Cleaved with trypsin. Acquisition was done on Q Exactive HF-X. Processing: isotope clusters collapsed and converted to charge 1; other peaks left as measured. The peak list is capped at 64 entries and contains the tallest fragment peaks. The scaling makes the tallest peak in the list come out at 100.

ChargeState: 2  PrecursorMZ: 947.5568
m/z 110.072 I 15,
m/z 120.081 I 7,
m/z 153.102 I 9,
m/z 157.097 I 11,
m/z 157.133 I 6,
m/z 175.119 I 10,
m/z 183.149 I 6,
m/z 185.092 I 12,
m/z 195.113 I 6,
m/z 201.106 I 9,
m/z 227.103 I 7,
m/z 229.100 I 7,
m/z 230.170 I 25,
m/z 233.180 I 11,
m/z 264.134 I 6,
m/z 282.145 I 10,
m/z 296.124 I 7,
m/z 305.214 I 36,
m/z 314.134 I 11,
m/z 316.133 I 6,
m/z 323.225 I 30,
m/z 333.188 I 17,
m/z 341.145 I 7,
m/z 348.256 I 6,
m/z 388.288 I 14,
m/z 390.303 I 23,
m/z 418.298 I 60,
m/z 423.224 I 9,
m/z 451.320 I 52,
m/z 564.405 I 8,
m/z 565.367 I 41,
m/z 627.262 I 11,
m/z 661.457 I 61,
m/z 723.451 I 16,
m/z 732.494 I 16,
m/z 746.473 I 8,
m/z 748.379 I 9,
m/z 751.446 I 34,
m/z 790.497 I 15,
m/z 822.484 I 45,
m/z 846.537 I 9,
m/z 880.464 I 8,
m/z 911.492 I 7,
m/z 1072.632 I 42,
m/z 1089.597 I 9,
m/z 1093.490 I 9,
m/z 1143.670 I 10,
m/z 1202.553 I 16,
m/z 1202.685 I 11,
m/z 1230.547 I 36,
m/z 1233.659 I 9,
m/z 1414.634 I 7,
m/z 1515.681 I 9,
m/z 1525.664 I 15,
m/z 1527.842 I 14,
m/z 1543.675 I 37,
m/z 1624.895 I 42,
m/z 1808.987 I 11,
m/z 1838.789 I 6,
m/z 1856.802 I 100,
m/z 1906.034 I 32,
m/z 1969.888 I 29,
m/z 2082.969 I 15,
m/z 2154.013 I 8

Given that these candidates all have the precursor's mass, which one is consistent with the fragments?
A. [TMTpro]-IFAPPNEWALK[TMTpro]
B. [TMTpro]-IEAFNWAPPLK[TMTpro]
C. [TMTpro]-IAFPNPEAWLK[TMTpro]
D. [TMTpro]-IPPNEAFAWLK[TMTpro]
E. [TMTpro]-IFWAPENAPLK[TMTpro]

[TMTpro]-IFWAPENAPLK[TMTpro] (E).

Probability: 99%
Peak annotations:
imm(F): 120.08
tag ion: 305.21
int. PEN: 341.15
a1: 390.30
b1: 418.30
y1: 451.32
y2: 564.41
b2: 565.37
y3: 661.46
a3: 723.45
y4: 732.49
b3: 751.45
b4: 822.48
y5: 846.54
y7: 1072.63
y8: 1143.67
b8: 1233.66